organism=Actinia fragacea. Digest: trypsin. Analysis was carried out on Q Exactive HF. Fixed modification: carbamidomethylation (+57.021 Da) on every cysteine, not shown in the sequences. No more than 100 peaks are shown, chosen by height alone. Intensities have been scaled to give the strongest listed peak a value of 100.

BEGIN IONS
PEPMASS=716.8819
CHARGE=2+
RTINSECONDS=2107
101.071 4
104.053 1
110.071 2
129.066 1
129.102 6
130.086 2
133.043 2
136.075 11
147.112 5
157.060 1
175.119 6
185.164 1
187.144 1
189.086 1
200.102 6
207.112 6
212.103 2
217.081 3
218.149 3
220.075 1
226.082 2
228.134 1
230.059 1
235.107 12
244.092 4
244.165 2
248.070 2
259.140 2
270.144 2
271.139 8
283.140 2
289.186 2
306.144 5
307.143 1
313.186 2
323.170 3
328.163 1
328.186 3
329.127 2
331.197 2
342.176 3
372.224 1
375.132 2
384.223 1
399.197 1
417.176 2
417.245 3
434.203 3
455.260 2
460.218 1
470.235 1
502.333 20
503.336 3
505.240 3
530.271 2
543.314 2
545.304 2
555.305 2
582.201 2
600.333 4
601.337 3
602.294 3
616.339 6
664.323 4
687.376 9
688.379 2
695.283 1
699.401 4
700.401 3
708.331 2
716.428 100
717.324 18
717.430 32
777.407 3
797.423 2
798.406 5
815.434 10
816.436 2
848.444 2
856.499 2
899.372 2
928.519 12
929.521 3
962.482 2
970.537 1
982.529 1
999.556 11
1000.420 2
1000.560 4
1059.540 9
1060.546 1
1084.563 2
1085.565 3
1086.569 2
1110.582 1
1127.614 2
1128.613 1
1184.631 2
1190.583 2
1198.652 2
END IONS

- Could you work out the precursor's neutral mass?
  The neutral mass is 1431.749 Da, from (m/z − 1.00728) × 2.

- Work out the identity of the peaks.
  101.071 immonium Q; 129.102 y1-H2O; 130.086 y1-NH3; 136.075 immonium Y; 147.112 y1; 207.112 a2; 218.149 y2; 235.107 b2; 271.139 internal AAQ; 289.186 y3; 306.144 b3; 313.186 internal QAL; 328.163 internal AQQ; 342.176 internal AAQA; 384.223 internal AQAL; 399.197 internal QAAQ; 417.176 b4-NH3; 417.245 y4; 434.203 b4; 505.240 b5; 545.304 y5; 616.339 y6; 687.376 y7; 688.379 y7 isotope; 798.406 y8-NH3; 815.434 y8; 816.436 y8 isotope; 928.519 y9; 929.521 y9 isotope; 982.529 y10-NH3; 999.556 y10; 1000.560 y10 isotope; 1110.582 y11-NH3; 1127.614 y11; 1128.613 y11 isotope; 1198.652 y12

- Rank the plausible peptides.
  YAAQALQAAQQAAK
Assignment confidence: very strong, 99%
Looks chimeric with: TDSETGFLCDCK/2 at m/z 716.79, with 217.081 b2; 307.143 y2; 582.201 y4; 695.283 y5; 899.372 y7; 1000.420 y8